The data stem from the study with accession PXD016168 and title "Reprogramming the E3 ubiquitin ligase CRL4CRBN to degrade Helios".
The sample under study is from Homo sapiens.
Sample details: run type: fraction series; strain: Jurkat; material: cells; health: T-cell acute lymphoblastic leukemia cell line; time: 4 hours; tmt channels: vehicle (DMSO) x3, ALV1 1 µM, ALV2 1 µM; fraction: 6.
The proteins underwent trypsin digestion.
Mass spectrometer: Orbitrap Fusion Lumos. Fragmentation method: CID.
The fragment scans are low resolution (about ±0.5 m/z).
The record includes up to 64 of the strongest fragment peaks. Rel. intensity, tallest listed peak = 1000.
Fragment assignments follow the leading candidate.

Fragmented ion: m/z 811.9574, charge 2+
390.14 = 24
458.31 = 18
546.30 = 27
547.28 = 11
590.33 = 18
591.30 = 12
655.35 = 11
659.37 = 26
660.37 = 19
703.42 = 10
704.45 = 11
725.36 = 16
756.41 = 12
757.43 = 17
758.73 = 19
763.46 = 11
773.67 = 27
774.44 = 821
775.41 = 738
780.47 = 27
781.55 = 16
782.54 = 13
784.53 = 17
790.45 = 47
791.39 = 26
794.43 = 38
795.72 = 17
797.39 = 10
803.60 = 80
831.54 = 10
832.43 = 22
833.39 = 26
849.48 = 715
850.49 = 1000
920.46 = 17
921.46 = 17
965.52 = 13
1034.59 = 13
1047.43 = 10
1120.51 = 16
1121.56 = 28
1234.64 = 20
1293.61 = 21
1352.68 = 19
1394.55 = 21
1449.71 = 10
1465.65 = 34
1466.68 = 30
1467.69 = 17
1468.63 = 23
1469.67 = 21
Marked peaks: y8 at 849.48, b3 +[TMT6plex]-TSQ at 546.30, b4 +L at 659.37, b5 +D at 774.44, y8-NH3 at 832.43, a2 at 390.14, b3 iso1 at 547.28
Candidate: [TMT6plex]-TSQLDPPALQAPR 60%
Observed mass: 1621.900 Da